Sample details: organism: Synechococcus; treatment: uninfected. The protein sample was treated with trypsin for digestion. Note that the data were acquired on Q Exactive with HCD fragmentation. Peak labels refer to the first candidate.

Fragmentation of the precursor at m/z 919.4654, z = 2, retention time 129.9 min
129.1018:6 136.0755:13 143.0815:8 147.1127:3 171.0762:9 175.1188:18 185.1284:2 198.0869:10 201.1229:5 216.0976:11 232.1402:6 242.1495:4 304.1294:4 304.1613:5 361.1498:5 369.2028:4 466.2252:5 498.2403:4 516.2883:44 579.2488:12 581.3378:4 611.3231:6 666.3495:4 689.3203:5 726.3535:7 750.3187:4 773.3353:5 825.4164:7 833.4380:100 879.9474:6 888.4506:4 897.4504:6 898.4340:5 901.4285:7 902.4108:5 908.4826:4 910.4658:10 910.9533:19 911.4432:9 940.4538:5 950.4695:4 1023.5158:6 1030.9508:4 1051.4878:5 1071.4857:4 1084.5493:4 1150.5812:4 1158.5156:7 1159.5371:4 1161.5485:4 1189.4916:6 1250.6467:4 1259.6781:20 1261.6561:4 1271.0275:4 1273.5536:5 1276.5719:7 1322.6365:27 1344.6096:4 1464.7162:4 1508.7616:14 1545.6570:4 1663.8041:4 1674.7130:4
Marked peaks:
175.1188  y1
516.2883  y5
950.4695  y9
1259.6781  y12
833.4380  y15++
579.2488  b5
888.4506  b8
1322.6365  b12
1464.7162  b14
1663.8041  b16
910.9533  precursor-NH3++
143.0815  int AA
136.0755  Y immonium
Putative IDs:
- GDSYRPVIFTADAAQAR (90%)
Explained intensity: 50% | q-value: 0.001